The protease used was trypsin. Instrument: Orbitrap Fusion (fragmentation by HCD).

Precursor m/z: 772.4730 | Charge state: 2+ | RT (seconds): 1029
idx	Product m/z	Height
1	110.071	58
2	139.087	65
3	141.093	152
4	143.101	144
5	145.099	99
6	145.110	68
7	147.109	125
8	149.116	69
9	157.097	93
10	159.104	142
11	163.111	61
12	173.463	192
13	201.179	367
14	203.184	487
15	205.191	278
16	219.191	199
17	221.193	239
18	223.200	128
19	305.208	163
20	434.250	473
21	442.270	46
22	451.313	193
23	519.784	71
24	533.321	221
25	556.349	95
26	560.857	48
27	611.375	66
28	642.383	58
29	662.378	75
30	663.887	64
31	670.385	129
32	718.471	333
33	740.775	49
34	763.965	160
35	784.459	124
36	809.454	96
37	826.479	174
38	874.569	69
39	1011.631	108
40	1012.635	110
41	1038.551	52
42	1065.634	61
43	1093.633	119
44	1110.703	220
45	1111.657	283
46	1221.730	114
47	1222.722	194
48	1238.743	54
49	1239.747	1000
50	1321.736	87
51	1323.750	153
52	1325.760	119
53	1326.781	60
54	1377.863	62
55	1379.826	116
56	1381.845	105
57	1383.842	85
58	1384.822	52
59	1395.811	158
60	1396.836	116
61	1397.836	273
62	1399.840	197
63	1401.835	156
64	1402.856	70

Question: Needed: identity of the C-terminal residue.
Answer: K (lysine).

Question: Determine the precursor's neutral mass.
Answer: First m/z − 1.00728, then × 2: 1542.931 Da.

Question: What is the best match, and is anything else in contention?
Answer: [+304.2054]-EVHRPGLK[+304.2054]
Confidence: 0.98
Alternatives: none

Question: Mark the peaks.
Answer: 110.071: Imm-H, 305.208: tag ion, 434.250: b1, 451.313: y1, 533.321: b2, 642.383: a3, 670.385: b3, 718.471: y4, 763.965: precursor-NH3 2+, 809.454: b4-NH3, 826.479: b4, 874.569: y5, 1011.631: y6, 1012.635: y6 isotope, 1065.634: a7, 1093.633: b7, 1110.703: y7

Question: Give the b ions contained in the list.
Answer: b1, b2, b3, b4 and b7.